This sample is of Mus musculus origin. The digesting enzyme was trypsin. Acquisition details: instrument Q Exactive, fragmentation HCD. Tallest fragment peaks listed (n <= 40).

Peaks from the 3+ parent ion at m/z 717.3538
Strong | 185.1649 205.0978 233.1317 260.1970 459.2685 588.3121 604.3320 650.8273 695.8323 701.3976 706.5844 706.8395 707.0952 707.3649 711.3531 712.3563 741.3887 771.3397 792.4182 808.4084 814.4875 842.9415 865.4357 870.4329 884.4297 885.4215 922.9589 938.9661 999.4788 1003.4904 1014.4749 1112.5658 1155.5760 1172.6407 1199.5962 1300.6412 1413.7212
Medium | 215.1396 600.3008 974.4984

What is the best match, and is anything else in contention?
{"FGTC[Carbamidomethyl]TGILTSLEEHSEQLK": "high, 99%"}

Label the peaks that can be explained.
205.0978 (b2), 215.1396 (LT internal), 260.1970 (y2), 600.3008 (y10++), 604.3320 (y5), 650.8273 (y11++), 707.3649 (y12++), 711.3531 (precursor-H2O+++), 741.3887 (y6), 792.4182 (y14++), 842.9415 (y15++), 870.4329 (y7), 922.9589 (y16++), 999.4788 (y8), 1112.5658 (y9), 1199.5962 (y10), 1300.6412 (y11), 1413.7212 (y12)

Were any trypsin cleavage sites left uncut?
Missed cleavages: none.

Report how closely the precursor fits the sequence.
Since the calculated m/z is 717.3527, the error works out to +1.6 ppm.

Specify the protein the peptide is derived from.
D-glutamate cyclase, mitochondrial (Dglucy, Q8BH86), residues 94 to 112.